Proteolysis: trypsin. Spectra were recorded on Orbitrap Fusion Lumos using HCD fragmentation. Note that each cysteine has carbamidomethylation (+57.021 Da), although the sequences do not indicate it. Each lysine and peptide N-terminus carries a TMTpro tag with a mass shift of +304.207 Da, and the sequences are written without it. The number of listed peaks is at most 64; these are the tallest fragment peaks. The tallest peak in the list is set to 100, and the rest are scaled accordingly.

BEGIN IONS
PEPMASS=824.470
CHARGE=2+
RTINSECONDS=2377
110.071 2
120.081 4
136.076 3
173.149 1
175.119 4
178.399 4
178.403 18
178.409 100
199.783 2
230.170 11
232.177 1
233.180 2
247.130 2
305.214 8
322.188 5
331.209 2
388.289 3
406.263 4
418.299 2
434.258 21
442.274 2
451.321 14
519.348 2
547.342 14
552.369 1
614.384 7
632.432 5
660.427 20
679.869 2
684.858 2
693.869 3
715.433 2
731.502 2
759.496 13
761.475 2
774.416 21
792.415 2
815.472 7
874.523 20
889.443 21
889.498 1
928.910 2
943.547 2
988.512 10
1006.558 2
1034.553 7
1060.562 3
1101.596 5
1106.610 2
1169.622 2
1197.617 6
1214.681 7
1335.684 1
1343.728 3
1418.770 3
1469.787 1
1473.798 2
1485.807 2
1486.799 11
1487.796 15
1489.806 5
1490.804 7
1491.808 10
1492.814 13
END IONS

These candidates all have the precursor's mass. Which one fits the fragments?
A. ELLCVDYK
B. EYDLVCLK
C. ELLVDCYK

Choose C, ELLVDCYK.

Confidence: near certain
Labelled peaks: 136.08: imm Y, 305.21: intact tag, 406.26: a1, 434.26: b1, 451.32: y1, 519.35: a2, 547.34: b2, 614.38: y2, 632.43: a3, 660.43: b3, 731.50: a4, 759.50: b4, 774.42: y3, 874.52: b5, 889.44: y4, 988.51: y5, 1006.56: a6, 1034.55: b6, 1101.60: y6, 1169.62: a7, 1197.62: b7, 1214.68: y7